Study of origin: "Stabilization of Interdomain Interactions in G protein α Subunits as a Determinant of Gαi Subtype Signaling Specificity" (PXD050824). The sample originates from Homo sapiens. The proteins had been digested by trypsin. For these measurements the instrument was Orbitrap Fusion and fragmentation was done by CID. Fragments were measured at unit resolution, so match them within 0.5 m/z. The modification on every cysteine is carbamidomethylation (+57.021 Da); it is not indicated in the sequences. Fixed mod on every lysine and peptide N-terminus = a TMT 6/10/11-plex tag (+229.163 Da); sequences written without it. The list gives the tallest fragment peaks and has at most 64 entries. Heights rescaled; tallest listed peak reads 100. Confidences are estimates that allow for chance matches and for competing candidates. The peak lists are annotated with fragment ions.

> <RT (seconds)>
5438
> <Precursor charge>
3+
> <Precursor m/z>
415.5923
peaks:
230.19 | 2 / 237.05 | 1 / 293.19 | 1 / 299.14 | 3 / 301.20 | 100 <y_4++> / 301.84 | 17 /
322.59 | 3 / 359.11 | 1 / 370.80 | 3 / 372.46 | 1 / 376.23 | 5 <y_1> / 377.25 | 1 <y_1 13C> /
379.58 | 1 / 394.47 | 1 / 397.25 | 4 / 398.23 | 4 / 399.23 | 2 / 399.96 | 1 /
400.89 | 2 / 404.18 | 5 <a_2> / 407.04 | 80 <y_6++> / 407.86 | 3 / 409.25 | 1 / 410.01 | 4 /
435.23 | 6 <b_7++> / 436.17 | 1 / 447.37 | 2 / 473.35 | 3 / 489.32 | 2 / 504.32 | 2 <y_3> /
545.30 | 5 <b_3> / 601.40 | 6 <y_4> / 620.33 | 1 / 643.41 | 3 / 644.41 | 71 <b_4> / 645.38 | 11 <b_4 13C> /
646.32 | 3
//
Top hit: DSLVPGAK
ID confidence: 99%
Chemical formula: C50[13C]8H99N11[15N]2O16 | Theoretical neutral mass: 1243.7542 Da | Explained intensity: 80% | Cleavages seen: 5 of 7 | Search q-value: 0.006 | Source protein: Protein AHNAK2 (AHNAK2, Q8IVF2) | Precursor neutral mass: 1243.755 Da | Order not shown by the fragments: D1-S2, G6-A7